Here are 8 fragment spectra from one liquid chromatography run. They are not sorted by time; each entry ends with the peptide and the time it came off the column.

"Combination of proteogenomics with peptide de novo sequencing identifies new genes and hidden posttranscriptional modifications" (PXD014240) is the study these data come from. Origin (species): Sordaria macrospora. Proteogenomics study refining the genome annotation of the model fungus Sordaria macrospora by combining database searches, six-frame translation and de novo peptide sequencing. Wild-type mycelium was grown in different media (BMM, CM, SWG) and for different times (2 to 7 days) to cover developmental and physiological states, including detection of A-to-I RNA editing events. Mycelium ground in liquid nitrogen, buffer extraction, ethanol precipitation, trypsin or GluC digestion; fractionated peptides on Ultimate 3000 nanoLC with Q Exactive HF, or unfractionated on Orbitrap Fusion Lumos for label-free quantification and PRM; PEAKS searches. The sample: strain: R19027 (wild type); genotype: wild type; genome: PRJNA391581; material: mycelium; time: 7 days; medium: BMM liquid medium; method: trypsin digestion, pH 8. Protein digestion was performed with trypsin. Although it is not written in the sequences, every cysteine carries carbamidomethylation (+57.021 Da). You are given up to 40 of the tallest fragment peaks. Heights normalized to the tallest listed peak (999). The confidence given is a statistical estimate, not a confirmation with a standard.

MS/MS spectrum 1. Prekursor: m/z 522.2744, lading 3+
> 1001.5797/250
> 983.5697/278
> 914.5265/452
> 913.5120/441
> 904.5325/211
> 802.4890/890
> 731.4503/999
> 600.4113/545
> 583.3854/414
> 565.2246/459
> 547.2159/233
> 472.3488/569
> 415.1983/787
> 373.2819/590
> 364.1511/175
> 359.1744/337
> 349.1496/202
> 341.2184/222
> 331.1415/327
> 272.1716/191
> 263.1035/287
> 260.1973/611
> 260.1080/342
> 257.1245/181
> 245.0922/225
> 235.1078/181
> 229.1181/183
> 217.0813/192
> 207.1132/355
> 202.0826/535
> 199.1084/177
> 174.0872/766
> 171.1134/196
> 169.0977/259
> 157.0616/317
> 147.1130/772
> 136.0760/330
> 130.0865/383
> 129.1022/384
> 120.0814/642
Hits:
1. NSFDTPTAMQVLLK [99%]
Peak identities: 120.0814 = imm F | 129.1022 = y1-H2O | 130.0865 = y1-NH3 | 147.1130 = y1 | 171.1134 = internal TP-CO | 174.0872 = a2 | 199.1084 = internal TP | 202.0826 = b2 | 207.1132 = internal SF-CO | 217.0813 = internal DT | 235.1078 = internal SF | 260.1080 = internal MQ | 260.1973 = y2 | 263.1035 = internal FD | 331.1415 = b3-H2O | 341.2184 = internal QVL | 349.1496 = b3 | 359.1744 = internal MQV | 364.1511 = internal FDT | 373.2819 = y3 | 472.3488 = y4 | 547.2159 = b5-H2O | 565.2246 = b5 | 583.3854 = y5-NH3 | 600.4113 = y5 | 731.4503 = y6 | 802.4890 = y7 | 983.5697 = y9-NH3
Recorded at 70.8 min

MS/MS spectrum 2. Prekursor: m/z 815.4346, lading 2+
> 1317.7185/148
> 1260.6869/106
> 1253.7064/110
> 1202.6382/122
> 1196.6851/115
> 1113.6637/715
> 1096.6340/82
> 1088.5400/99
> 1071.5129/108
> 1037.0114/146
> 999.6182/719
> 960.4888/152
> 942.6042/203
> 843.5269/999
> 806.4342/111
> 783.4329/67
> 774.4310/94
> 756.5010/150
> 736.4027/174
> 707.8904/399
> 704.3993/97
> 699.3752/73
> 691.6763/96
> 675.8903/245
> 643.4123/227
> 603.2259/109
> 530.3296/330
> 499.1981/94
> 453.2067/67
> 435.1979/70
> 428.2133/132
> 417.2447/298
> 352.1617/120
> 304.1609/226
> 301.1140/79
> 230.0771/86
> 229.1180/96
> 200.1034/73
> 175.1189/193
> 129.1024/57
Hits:
1. TGGPGM[+15.9949]NGVSLLLIER [99%]
Peak identities: 175.1189 = y1 | 304.1609 = y2 | 352.1617 = b5-H2O | 417.2447 = y3 | 453.2067 = b6-CH4SO | 499.1981 = b6-H2O | 530.3296 = y4 | 643.4123 = y5 | 675.8903 = y13-CH4SO(2+) | 699.3752 = y13-NH3(2+) | 704.3993 = y14-CH4SO(2+) | 707.8904 = y13(2+) | 736.4027 = y14(2+) | 756.5010 = y6 | 783.4329 = precursor-CH4SO(2+) | 806.4342 = precursor-H2O(2+) | 843.5269 = y7 | 942.6042 = y8 | 999.6182 = y9 | 1096.6340 = y10-NH3 | 1113.6637 = y10 | 1260.6869 = y11 | 1317.7185 = y12
Recorded at 65.6 min

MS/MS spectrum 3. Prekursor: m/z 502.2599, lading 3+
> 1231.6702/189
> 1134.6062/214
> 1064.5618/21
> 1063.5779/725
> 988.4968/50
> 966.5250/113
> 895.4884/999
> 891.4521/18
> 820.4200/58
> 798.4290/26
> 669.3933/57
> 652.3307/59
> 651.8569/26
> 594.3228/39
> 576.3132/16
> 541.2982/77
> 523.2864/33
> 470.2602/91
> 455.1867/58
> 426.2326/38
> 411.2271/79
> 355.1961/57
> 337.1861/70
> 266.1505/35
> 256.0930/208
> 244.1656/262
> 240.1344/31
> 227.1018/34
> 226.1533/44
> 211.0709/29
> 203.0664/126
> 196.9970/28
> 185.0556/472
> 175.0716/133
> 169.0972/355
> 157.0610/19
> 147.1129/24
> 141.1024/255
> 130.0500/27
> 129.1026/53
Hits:
1. DSAPAPAPEKAPEPK [99%]
Peak identities: 129.1026 = y1-H2O | 141.1024 = internal AP-CO | 147.1129 = y1 | 169.0972 = internal AP | 175.0716 = a2 | 185.0556 = b2-H2O | 203.0664 = b2 | 226.1533 = y2-H2O | 227.1018 = internal PE | 240.1344 = internal APA | 244.1656 = y2 | 256.0930 = b3-H2O | 266.1505 = internal PAP | 337.1861 = internal APAP | 355.1961 = y3-H2O | 411.2271 = y12(3+) | 426.2326 = internal APEK | 470.2602 = y4 | 523.2864 = y5-H2O | 541.2982 = y5 | 594.3228 = internal PAPEKA | 651.8569 = y13(2+) | 652.3307 = internal PEKAPE | 669.3933 = y6 | 798.4290 = y7 | 895.4884 = y8 | 966.5250 = y9 | 1063.5779 = y10 | 1134.6062 = y11 | 1231.6702 = y12
Recorded at 15.1 min

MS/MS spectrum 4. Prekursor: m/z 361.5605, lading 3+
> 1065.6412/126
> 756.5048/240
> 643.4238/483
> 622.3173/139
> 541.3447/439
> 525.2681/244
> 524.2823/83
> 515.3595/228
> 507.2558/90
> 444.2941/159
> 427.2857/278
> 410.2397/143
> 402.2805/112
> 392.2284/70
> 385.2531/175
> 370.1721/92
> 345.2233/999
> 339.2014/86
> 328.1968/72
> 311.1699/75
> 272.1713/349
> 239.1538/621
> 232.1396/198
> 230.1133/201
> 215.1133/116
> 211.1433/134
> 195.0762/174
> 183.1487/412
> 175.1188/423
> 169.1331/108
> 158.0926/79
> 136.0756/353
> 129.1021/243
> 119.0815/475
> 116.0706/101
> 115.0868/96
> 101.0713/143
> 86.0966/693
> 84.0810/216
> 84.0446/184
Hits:
1. TQPLQLVRK [99%]
Peak identities: 84.0446 = imm Q-NH3 | 84.0810 = imm K-NH3 | 86.0966 = imm L/I | 101.0713 = imm Q | 129.1021 = y1-H2O | 230.1133 = b2 | 339.2014 = internal QPL | 385.2531 = y3-NH3 | 402.2805 = y3 | 427.2857 = y7(2+) | 515.3595 = y4 | 643.4238 = y5 | 756.5048 = y6
Recorded at 19.4 min

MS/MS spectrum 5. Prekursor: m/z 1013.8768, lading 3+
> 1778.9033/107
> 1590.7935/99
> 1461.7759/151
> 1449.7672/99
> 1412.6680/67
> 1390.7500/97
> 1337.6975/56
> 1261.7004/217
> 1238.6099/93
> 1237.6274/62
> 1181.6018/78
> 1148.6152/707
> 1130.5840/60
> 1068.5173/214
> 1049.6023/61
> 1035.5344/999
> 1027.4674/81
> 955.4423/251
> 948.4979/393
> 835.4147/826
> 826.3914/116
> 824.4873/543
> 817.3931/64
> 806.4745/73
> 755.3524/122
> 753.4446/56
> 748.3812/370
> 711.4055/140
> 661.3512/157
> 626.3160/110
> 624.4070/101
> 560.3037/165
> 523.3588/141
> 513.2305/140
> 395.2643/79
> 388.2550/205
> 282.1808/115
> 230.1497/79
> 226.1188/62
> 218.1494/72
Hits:
1. AETKPALLPQGTEIEAEILSLSSTGDGLAK [99%]
Peak identities: 218.1494 = y2 | 226.1188 = internal PQ | 230.1497 = internal TK | 282.1808 = internal PAL | 388.2550 = y4 | 395.2643 = internal PALL | 513.2305 = internal PQGTE | 560.3037 = y6 | 626.3160 = internal PQGTEI | 661.3512 = y7 | 711.4055 = b7 | 748.3812 = y8 | 806.4745 = b8-H2O | 824.4873 = b8 | 835.4147 = y9 | 948.4979 = y10 | 1035.5344 = y11 | 1049.6023 = b10 | 1148.6152 = y12 | 1261.7004 = y13 | 1390.7500 = y14 | 1461.7759 = y15 | 1778.9033 = b17
Recorded at 91.1 min

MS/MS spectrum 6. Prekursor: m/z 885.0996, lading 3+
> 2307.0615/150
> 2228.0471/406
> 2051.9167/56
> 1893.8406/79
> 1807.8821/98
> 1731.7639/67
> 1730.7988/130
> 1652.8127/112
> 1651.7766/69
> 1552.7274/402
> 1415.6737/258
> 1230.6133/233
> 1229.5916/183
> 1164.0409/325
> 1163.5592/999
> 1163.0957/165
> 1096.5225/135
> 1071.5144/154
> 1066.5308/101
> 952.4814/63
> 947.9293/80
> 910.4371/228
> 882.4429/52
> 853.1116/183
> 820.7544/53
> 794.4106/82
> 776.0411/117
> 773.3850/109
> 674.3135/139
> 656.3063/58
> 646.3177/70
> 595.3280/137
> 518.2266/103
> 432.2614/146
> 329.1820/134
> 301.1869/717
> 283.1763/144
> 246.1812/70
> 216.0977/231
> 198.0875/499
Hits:
1. ASGIPSGFEGVVHWYNSAAQYWVK [99%]
Peak identities: 198.0875 = b3-H2O | 216.0977 = b3 | 246.1812 = y2 | 301.1869 = a4 | 329.1820 = b4 | 432.2614 = y3 | 518.2266 = internal PSGFE | 595.3280 = y4 | 794.4106 = y6 | 952.4814 = y8 | 1066.5308 = y9 | 1229.5916 = y10 | 1415.6737 = y11 | 1552.7274 = y12 | 1651.7766 = y13 | 1807.8821 = y15 | 2228.0471 = y19
Recorded at 86.6 min

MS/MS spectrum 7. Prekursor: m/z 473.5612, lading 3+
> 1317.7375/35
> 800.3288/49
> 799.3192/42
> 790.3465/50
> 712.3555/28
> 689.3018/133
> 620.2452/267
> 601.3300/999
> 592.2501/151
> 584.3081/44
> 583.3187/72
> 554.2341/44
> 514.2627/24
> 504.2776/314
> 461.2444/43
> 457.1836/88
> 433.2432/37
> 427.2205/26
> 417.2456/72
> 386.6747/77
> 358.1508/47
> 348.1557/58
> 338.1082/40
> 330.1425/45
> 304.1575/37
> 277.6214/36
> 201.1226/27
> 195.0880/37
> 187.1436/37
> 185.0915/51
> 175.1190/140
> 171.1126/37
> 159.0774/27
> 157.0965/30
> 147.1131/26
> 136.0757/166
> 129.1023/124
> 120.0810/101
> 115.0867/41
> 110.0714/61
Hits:
1. FDHGYPTPSLER [99%]
Peak identities: 110.0714 = imm H | 120.0810 = imm F | 136.0757 = imm Y | 157.0965 = internal PS-CO | 175.1190 = y1 | 185.0915 = internal PS | 195.0880 = internal HG | 201.1226 = internal SL | 358.1508 = internal HGY | 417.2456 = y3 | 427.2205 = internal PSLE | 457.1836 = b4 | 504.2776 = y4 | 583.3187 = y5-H2O | 584.3081 = y5-NH3 | 592.2501 = a5 | 601.3300 = y5 | 620.2452 = b5 | 800.3288 = b7-H2O
Recorded at 33.0 min

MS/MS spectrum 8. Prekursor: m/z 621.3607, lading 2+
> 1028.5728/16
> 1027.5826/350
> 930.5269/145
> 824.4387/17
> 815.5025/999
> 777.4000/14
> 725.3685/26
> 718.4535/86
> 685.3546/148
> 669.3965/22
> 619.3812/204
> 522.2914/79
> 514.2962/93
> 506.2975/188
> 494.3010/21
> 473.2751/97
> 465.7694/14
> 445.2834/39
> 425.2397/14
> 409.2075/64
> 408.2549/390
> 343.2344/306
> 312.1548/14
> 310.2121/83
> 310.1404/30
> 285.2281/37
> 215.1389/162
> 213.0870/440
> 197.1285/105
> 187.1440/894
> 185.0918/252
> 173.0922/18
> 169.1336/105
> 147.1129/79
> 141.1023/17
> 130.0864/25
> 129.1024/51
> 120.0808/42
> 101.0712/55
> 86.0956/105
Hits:
1. TLPDPVLYPVK [99%]
Peak identities: 86.0956 = imm L/I | 129.1024 = y1-H2O | 130.0864 = y1-NH3 | 147.1129 = y1 | 185.0918 = internal PD-CO | 187.1440 = a2 | 197.1285 = b2-H2O | 213.0870 = internal PD | 215.1389 = b2 | 310.1404 = internal PDP | 310.2121 = internal PVL | 312.1548 = internal DPV | 343.2344 = y3 | 408.2549 = y7(2+) | 409.2075 = b4-H2O | 425.2397 = internal DPVL | 465.7694 = y8(2+) | 473.2751 = internal PVLY | 506.2975 = y4 | 514.2962 = y9(2+) | 522.2914 = internal PDPVL | 619.3812 = y5 | 669.3965 = internal PVLYPV | 685.3546 = internal PDPVLY | 718.4535 = y6 | 815.5025 = y7 | 930.5269 = y8 | 1027.5826 = y9
Recorded at 58.5 min